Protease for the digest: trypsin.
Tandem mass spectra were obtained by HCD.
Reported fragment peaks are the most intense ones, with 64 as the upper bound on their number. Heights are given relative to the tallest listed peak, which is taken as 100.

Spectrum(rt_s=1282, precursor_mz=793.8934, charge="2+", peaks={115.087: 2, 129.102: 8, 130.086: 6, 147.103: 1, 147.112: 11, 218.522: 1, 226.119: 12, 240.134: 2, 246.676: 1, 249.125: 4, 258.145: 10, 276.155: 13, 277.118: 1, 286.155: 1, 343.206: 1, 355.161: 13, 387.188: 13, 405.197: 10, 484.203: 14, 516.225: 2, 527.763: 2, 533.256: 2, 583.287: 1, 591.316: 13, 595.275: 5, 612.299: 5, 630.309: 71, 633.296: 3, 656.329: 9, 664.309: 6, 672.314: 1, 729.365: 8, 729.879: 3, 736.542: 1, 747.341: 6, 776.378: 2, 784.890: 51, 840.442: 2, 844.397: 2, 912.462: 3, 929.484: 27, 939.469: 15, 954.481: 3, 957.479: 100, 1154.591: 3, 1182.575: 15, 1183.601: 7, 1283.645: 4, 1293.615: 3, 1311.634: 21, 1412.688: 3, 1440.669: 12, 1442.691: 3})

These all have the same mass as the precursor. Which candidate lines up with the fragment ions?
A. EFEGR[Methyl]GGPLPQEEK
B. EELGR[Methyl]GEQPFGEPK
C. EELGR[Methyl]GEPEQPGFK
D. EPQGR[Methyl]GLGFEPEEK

The answer is EFEGR[Methyl]GGPLPQEEK, option A. Ion types: b and y; matched: 18 for A, 5 for B, 5 for C and 9 for D.

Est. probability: 0.99
Fragment assignments:
ion	m/z
y1-H2O	129.102
y1-NH3	130.086
y1	147.112
int(PQ)	226.119
a2	249.125
y2-H2O	258.145
y2	276.155
b2	277.118
int(PQE)	355.161
y3-H2O	387.188
y3	405.197
int(PQEE)	484.203
y4-NH3	516.225
b10++	527.763
y4	533.256
b11-NH3++	583.287
y11++	591.316
y5-H2O	612.299
y5	630.309
b5	633.296
b6-H2O	672.314
y13++	729.365
b7	747.341
precursor-H2O++	784.890
y7	840.442
b8	844.397
a9	929.484
b9-H2O	939.469
y9	954.481
b9	957.479
a11	1154.591
b11	1182.575
b12-H2O	1293.615
b12	1311.634
b13	1440.669